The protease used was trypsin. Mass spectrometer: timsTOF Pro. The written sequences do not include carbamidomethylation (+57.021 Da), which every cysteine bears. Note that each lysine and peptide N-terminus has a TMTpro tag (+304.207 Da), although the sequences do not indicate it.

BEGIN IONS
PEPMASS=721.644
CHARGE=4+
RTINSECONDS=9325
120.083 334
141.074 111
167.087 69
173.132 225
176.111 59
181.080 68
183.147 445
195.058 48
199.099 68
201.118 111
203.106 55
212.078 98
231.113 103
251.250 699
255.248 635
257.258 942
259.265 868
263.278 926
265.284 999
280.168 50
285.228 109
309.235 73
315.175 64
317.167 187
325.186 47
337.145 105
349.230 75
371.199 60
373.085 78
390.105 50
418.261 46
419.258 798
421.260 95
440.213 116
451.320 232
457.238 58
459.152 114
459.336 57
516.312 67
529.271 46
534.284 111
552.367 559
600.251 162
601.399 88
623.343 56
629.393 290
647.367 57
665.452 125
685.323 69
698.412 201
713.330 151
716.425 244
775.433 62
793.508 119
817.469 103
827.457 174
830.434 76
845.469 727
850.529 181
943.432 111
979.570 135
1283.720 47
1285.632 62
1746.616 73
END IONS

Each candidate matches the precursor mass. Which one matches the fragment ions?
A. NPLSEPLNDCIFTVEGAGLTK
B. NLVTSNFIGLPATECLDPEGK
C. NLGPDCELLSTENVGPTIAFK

Answer: A

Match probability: 99%
What each peak is:
imm F 120.083
int PLN 325.186
int NDC 390.105
b1 419.258
int PLND 440.213
y1 451.320
b2 516.312
y2 552.367
a3 601.399
b3 629.393
y3 665.452
b4-H2O 698.412
int PLNDCI 713.330
b4 716.425
y5 793.508
a5 817.469
b5-H2O 827.457
b5 845.469
y6 850.529
y7 979.570